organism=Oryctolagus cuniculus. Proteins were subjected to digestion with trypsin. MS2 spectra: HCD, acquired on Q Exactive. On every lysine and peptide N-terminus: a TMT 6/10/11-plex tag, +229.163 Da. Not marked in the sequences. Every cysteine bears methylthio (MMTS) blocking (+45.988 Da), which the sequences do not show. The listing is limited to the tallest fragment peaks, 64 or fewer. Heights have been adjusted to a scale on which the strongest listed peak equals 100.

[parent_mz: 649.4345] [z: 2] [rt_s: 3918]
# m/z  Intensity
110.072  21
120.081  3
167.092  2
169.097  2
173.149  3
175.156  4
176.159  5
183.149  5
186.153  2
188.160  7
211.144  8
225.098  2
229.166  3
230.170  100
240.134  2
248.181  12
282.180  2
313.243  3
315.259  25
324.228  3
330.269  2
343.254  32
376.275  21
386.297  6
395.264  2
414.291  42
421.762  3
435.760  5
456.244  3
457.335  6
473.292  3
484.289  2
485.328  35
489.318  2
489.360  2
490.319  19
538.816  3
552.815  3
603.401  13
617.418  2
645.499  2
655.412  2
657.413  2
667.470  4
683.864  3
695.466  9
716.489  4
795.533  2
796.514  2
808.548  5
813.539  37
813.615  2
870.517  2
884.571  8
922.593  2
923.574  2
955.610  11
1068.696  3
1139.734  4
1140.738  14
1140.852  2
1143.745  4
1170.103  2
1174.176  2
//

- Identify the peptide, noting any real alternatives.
  IAAPLINK, 99%

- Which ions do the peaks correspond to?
  376.275	y1+
490.319	y2+
603.401	y3+
716.489	y4+
813.539	y5+
884.571	y6+
955.610	y7+
343.254	b1+
414.291	b2+
485.328	b3+
695.466	b5+
808.548	b6+
922.593	b7+
473.292	y2-NH3+
796.514	y5-NH3+
315.259	a1+
386.297	a2+
457.335	a3+
667.470	a5+
169.097	internal AP
183.149	internal PL-CO
211.144	internal PL
240.134	internal AAP
282.180	internal APL
324.228	internal PLI
395.264	internal APLI
230.170	tag ion

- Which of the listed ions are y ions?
  y1, y2, y3, y4, y5, y6 and y7.

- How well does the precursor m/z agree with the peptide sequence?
  Calculated m/z 649.4340 implies an error of +0.7 ppm.

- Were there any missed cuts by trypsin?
  Missed sites: 0.

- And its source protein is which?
  Coenzyme Q-binding protein COQ10 homolog B, mitochondrial (COQ10B, A0A5F9DVA2), residues 139 to 146.